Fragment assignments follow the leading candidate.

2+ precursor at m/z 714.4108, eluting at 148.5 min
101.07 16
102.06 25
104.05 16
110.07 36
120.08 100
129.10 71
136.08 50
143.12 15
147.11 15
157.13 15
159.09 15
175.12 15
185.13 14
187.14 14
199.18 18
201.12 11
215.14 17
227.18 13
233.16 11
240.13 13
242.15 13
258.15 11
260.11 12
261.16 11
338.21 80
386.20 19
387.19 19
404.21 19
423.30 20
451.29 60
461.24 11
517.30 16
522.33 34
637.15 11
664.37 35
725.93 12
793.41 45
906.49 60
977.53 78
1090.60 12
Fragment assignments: 101.07: Q immonium, 102.06: E immonium, 120.08: F immonium, 129.10: y1-H2O, 147.11: y1, 157.13: LA-CO internal, 185.13: LA internal, 199.18: IL-CO internal, 227.18: IL internal, 233.16: FL-CO internal, 242.15: LQ internal, 258.15: y2-H2O, 261.16: FL internal, 338.21: b3, 386.20: y3-H2O, 387.19: y3-NH3, 404.21: y3, 423.30: a4, 451.29: b4, 461.24: ALEF internal, 517.30: y4, 522.33: b5, 664.37: y5, 793.41: y6, 906.49: y7, 977.53: y8, 1090.60: y9
Peptide: (pyro)-QILLALEFLQEK
Probability: 99%
Modifications: cyclisation to pyroglutamate on the N-terminus | Elemental formula: C68H110N14O19 | Theoretical neutral mass: 1426.8072 Da | Explained intensity: 78% | Bond coverage: 8 of 11

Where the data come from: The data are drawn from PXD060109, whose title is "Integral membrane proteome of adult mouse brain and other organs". The sample was obtained from Mus musculus. Recorded for this sample: genotype: wild type; material: bladder; extract: integral membrane fraction (carbonate-extracted); time: adult. Digestion of the proteins employed trypsin.